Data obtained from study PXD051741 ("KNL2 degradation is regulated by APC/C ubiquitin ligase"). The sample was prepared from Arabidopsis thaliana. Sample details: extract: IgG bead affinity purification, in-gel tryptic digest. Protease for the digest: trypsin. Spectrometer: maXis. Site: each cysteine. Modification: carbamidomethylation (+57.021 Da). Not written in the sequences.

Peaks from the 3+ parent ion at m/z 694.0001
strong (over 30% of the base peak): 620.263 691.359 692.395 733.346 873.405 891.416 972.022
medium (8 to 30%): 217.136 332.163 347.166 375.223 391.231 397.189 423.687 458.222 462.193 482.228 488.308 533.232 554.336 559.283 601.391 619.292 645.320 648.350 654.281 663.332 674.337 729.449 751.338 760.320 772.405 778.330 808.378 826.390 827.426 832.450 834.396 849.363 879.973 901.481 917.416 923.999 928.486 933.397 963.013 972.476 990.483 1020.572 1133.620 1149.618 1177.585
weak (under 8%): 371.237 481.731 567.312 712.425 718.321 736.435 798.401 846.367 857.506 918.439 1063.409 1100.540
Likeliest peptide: MISTSEEIAQVGTISAN[Deamidated]GDR, 0.99
Mods: deamidation on N17; Calculated mass: 2078.9790 Da; Error: -0.3 ppm; Matched intensity: 38%; Bond coverage: 11 of 19; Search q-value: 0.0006; Neutral mass: 2078.978 Da; Order taken from the database: M1-I2, T4-E7, A9-Q10, V11-G12, G18-R20
Explained peaks: 891.416 is b8 | 620.263 is y6 | 733.346 is y7 | 873.405 is b8-H2O | 990.483 is y10 | 834.396 is y8 | 347.166 is y3 | 778.330 is b7 | 217.136 is a2 | 533.232 is y5 | 972.476 is y10-H2O | 462.193 is y4 | 760.320 is b7-H2O | 332.163 is b3 | 918.439 is y18^2 | 1100.540 is y11-H2O